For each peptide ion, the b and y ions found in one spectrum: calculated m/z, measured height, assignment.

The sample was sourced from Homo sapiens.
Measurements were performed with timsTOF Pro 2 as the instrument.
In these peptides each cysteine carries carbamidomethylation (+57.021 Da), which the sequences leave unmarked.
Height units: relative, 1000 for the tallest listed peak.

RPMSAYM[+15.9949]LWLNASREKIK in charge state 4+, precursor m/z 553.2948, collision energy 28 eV
    385.202 [530] [b3]
    388.292 [657] [y3]
    472.234 [452] [b4]
    473.277 [1000] [y8++]
    543.271 [416] [b5]
    622.859 [723] [y10++]
    679.401 [711] [y11++]
    706.334 [428] [b6]
    752.919 [500] [y12++]
    834.451 [548] [y13++]
    853.370 [301] [b7]

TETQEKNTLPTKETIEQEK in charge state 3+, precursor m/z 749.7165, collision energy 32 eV
    589.246 [371] [b5]
    601.817 [824] [y10++]
    686.359 [1000] [b12++]
    765.904 [648] [y13++]
    829.952 [560] [y14++]
    876.431 [358] [y7]
    1009.026 [478] [y17++]
    1045.516 [403] [b9]
    1051.018 [642] [b18++]
    1202.626 [333] [y10]

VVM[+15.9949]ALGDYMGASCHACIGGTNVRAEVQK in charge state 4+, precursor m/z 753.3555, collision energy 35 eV
    199.144 [603] [b2]
    346.180 [281] [b3]
    374.240 [603] [y3]
    415.248 [534] [y7++]
    417.217 [407] [b4]
    472.270 [307] [y8++]
    530.301 [471] [b5]
    551.304 [471] [y10++]
    579.815 [720] [y11++]
    587.322 [450] [b6]
    702.349 [656] [b7]
    716.372 [619] [y13++]
    730.421 [608] [y6]
    751.891 [402] [y14++]
    754.820 [428] [b14++]
    820.420 [471] [y15++]
    865.412 [407] [b8]
    943.952 [471] [y17++]
    979.470 [376] [y18++]
    1007.981 [481] [y19++]
    1073.501 [529] [y20++]
    1101.601 [476] [y10]
    1124.511 [302] [b11]
    1155.033 [1000] [y21++]
    1158.623 [296] [y11]
    1241.057 [894] [y23++]
    1333.118 [354] [y25++]

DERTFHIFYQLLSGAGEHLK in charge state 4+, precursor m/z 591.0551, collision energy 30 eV
    327.682 [193] [y6++]
    356.193 [112] [y7++]
    393.680 [236] [b6++]
    397.256 [89] [y3]
    399.709 [298] [y8++]
    450.222 [105] [b7++]
    456.251 [59] [y9++]
    502.226 [85] [b4]
    523.756 [651] [b8++]
    526.298 [79] [y4]
    583.320 [115] [y5]
    605.288 [248] [b9++]
    649.294 [101] [b5]
    654.357 [61] [y6]
    669.317 [378] [b10++]
    711.378 [208] [y7]
    725.859 [323] [b11++]
    782.401 [84] [b12++]
    786.353 [82] [b6]
    798.410 [1000] [y8]
    825.917 [125] [b13++]
    854.428 [41] [b14++]
    899.437 [115] [b7]
    911.495 [71] [y9]
    982.979 [99] [b17++]
    1024.579 [41] [y10]
    1046.505 [41] [b8]
    1209.569 [58] [b9]
    1337.627 [29] [b10]

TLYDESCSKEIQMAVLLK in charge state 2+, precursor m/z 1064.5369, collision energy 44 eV
    373.281 [734] [y3]
    472.349 [1000] [y4]
    1044.612 [853] [y9]
    1172.707 [569] [y10]
    1419.770 [514] [y12]

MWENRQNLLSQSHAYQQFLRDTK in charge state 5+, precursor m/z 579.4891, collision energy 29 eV
    248.160 [1000] [y2]
    519.289 [396] [y4]
    632.373 [507] [y5]
    635.333 [445] [y10++]
    703.862 [502] [y11++]
    747.378 [489] [y12++]
    779.441 [242] [y6]
    811.408 [123] [y13++]
    854.924 [784] [y14++]
    907.500 [396] [y7]
    911.466 [608] [y15++]
    959.415 [344] [b7]
    1198.621 [273] [y9]

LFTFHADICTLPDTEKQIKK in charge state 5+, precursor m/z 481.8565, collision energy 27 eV
    261.160 [240] [b2]
    275.208 [317] [y2]
    388.292 [353] [y3]
    437.771 [430] [y7++]
    495.285 [287] [y8++]
    543.811 [1000] [y9++]
    600.353 [447] [y10++]
    644.445 [307] [y5]
    650.877 [527] [y11++]
    717.372 [243] [b6]
    832.399 [350] [b7]
    874.536 [217] [y7]
    945.483 [637] [b8]
    989.563 [477] [y8]
    1086.615 [157] [y9]
    1105.514 [187] [b9]
    1206.561 [267] [b10]

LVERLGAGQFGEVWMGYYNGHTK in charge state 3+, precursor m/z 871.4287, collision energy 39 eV
    342.202 [604] [b3]
    385.219 [198] [y3]
    441.709 [701] [y7++]
    442.241 [269] [y4]
    462.767 [629] [b9++]
    535.740 [1000] [y9++]
    556.284 [502] [y5]
    564.812 [411] [b11++]
    611.388 [162] [b5]
    628.779 [701] [y10++]
    629.333 [858] [b12++]
    668.409 [498] [b6]
    678.314 [223] [y11++]
    678.867 [812] [b13++]
    719.347 [249] [y6]
    739.446 [406] [b7]
    771.907 [919] [b14++]
    796.468 [406] [b8]
    837.427 [472] [b15++]
    882.410 [371] [y7]
    924.526 [604] [b9]
    939.432 [797] [y8]
    1070.472 [360] [y9]
    1071.595 [310] [b10]
    1128.616 [335] [b11]
    1200.563 [462] [y21++]
    1256.552 [330] [y10]
    1257.659 [320] [b12]
    1355.620 [325] [y11]
    1356.727 [269] [b13]